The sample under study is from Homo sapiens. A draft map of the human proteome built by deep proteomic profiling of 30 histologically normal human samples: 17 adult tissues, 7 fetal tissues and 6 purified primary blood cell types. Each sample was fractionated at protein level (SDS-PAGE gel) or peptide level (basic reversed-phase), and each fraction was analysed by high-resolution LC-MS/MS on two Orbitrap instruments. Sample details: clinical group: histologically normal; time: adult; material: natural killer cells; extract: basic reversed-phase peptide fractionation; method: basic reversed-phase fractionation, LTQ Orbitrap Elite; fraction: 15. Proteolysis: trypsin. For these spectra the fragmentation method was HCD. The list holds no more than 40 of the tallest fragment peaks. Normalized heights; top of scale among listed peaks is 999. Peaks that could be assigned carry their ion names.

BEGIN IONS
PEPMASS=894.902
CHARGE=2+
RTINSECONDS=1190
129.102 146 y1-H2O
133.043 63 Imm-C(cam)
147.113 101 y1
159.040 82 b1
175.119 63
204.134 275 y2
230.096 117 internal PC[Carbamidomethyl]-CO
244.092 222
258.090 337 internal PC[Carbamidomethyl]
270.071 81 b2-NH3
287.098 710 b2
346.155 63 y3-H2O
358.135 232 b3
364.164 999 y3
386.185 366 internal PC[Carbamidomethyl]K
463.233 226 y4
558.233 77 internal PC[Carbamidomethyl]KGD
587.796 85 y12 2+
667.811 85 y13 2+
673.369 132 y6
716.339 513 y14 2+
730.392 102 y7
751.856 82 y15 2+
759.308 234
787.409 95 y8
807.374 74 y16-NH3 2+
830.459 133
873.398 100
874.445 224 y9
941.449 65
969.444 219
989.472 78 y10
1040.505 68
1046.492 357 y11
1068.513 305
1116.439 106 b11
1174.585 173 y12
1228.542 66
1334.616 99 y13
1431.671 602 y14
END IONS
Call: [Carbamyl]-DQAPC[Carbamidomethyl]KGDSGGPLVC[Carbamidomethyl]GK
P(correct): 99%
Elemental formula: C71H117N23O27S2 | Share of listed intensity explained: 82% | Bond coverage: 15 of 16 | Protein: Granzyme M (GZMM, P51124) | Neutral mass: 1787.789 Da